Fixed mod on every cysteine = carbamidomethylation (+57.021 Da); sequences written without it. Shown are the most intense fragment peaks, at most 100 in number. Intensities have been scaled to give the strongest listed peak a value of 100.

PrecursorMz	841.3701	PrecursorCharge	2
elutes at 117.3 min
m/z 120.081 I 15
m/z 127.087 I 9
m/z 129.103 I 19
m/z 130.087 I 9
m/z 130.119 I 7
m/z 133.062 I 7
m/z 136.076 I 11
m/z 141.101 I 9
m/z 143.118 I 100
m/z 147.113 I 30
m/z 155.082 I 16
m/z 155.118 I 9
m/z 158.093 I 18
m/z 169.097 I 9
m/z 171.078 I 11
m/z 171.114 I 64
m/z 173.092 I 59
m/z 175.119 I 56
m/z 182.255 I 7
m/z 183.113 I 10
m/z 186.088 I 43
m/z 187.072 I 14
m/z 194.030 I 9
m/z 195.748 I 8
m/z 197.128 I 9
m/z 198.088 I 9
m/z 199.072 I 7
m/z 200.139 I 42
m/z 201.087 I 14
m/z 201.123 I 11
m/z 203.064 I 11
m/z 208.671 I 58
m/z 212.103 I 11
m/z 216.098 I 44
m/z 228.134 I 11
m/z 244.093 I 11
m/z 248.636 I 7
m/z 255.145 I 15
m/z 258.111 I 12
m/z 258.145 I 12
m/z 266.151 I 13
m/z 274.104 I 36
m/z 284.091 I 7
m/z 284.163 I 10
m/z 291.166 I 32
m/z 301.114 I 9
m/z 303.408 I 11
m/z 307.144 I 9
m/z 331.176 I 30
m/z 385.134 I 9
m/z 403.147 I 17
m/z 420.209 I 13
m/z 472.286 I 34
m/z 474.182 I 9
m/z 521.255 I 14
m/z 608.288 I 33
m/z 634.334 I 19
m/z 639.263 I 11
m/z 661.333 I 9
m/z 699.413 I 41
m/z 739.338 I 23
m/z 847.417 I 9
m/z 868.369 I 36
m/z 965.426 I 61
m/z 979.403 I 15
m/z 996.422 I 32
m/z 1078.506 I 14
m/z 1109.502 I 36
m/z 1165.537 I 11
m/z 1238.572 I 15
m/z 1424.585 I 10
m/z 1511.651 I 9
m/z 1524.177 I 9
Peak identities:
147.113 y1 +K
291.166 y3 +GS
420.209 y4 +E
521.255 y5 +T
608.288 y6 +S
739.338 y7 +M
868.369 y8 +E
996.422 y9 +Q
1109.502 y10 +L
1238.572 y11 +E
1511.651 y14 +SDA
171.114 b2 +AV
258.145 b3 +S
129.103 y1-H2O
130.087 y1-NH3
979.403 y9-NH3
143.118 a2
274.104 internal SDA
403.147 internal SDAE
Candidate sequences:
1. AVSDAELQEMSTEGSK, 0.90
Modified residues: none
Formula: C67H112N18O30S
Calculated monoisotopic mass: 1680.7512 Da
Error: -15.2 ppm
Share of listed intensity explained: 37%
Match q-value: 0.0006
From protein: Clusterin (CLU, A0ABI7ZKA1)
Protein positions: 35-50
Observed mass: 1680.726 Da

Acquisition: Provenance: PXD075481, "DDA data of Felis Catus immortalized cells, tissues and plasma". The sample was sourced from Felis catus. Tissue homogenized in 8 M urea, reduced (TCEP), alkylated (iodoacetamide), trypsin digested, C18 cleaned; nanoLC DDA on Q Exactive HF, mostly 4 h gradients, three replicate runs per tissue. Recorded for this sample: material: brain tissue; health: healthy. Cleavage enzyme: trypsin. Instrument and fragmentation method: Q Exactive HF, HCD.